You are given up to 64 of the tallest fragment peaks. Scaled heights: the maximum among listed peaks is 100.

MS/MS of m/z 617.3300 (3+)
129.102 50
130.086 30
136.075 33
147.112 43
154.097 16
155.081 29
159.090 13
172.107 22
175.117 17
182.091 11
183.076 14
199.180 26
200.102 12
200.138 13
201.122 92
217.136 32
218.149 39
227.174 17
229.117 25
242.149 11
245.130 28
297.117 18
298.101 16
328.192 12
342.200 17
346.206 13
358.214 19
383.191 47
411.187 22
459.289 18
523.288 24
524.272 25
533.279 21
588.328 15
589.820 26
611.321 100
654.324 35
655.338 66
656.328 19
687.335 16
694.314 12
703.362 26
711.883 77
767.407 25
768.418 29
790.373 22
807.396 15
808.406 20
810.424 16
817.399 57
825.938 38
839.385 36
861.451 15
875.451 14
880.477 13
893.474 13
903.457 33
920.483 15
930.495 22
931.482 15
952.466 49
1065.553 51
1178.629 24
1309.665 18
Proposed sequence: QADIIMILINDELQAK with a sodium ion in place of a proton (+21.982 Da); the site is not settled (fairly high, 90%)
Explained peaks: y1-H2O at 129.102, y1-NH3 at 130.086, y1 at 147.112, a2 at 172.107, b2-H2O at 182.091, b2-NH3 at 183.076, int. II-CO at 199.180, b2 at 200.102, y2-H2O at 200.138, y2-NH3 at 201.122, int. IM-CO at 217.136, y2 at 218.149, int. II at 227.174, int. DI at 229.117, int. LQ at 242.149, int. IM at 245.130, b3-H2O at 297.117, b3-NH3 at 298.101, int. DII at 342.200, y3 at 346.206, int. IIM at 358.214, b4-NH3 at 411.187, y4 at 459.289, b5-H2O at 523.288, b5-NH3 at 524.272, y9^2 at 533.279, y5 at 588.328, y10^2 at 589.820, prec-H2O^3 at 611.321, b6-H2O at 654.324, y11^2 at 655.338, y12-NH3^2 at 703.362, y12^2 at 711.883, b7-H2O at 767.407, y13^2 at 768.418, y14^2 at 825.938, y7 at 839.385, y15^2 at 861.451, b8-H2O at 880.477, y8 at 952.466, y9 at 1065.553, y10 at 1178.629, y11 at 1309.665

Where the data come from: Proteolysis was carried out with trypsin.